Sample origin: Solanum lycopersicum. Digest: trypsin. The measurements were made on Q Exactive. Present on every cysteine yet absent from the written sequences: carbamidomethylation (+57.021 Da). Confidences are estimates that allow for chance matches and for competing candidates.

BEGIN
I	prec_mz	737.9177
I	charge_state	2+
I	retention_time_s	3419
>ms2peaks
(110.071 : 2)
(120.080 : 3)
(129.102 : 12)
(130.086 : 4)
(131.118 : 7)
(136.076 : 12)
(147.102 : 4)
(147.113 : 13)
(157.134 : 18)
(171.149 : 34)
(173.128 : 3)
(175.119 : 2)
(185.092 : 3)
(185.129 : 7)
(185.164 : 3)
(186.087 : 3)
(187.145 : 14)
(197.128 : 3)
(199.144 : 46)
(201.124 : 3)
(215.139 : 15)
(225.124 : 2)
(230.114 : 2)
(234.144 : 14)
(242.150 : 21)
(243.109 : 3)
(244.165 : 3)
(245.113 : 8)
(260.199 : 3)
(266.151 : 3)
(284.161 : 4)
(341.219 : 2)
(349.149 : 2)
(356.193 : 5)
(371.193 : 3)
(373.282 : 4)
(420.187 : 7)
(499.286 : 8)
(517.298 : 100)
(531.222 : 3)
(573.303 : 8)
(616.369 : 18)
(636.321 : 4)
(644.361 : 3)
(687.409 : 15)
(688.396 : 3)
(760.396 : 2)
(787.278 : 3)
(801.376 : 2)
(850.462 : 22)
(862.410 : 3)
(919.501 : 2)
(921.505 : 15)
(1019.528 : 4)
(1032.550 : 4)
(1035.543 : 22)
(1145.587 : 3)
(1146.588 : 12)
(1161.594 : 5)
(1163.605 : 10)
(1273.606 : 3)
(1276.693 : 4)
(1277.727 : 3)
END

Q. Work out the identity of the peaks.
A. y1 +K at 147.113; y2 +S at 234.144; y5 +PSV at 517.298; y6 +V at 616.369; y7 +A at 687.409; y8 +Y at 850.462; y9 +A at 921.505; y10 +N at 1035.543; y11 +Q at 1163.605; y12 +I at 1276.693; b2 +VV at 199.144; y1-H2O at 129.102; y1-NH3 at 130.086; y5-H2O at 499.286; y11-H2O at 1145.587; y11-NH3 at 1146.588; y11-H2O++ at 573.303; a2 at 171.149; int PS at 185.092; int NA at 186.087; int VP at 197.128; int IQ at 242.150; int QN at 243.109; int VPS-H2O at 266.151; int VPS at 284.161; int VIQ at 341.219; int NAY at 349.149; int IQN at 356.193; int PSVS at 371.193; int NAYA at 420.187; imm(Y) at 136.076

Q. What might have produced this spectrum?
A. VVIQNAYAVPSVSK
How sure: secure, 99%